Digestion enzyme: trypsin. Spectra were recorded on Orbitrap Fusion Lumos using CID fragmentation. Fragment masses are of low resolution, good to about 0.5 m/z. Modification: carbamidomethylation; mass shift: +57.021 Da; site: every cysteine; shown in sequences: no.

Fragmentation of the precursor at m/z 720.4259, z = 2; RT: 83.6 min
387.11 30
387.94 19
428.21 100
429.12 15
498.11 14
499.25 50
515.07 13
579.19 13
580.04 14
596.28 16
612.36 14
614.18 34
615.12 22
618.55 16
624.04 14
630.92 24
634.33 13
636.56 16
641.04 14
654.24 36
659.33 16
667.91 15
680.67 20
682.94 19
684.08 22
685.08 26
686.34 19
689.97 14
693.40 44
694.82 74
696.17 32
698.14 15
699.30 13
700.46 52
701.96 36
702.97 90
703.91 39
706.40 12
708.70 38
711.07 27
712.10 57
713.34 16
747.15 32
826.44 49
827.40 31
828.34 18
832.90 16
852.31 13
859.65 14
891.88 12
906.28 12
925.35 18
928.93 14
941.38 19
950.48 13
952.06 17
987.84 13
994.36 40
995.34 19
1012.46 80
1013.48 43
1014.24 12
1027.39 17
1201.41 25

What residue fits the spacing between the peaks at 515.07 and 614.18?
It works out to 99.11, which fits valine (V) (residue mass 99.07).

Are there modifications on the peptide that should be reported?
No, nothing to report.

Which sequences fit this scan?
1. GDIQTVITLAPALK | 99%

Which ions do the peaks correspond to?
- 428.21: y4
- 499.25: y5
- 612.36: y6
- 713.34: y7
- 826.44: y8
- 634.33: y12 2+
- 515.07: b5
- 614.18: b6
- 941.38: b9
- 1012.46: b10
- 498.11: b5-NH3
- 596.28: b6-H2O
- 429.12: y4 13C
- 827.40: y8 13C
- 1013.48: b10 13C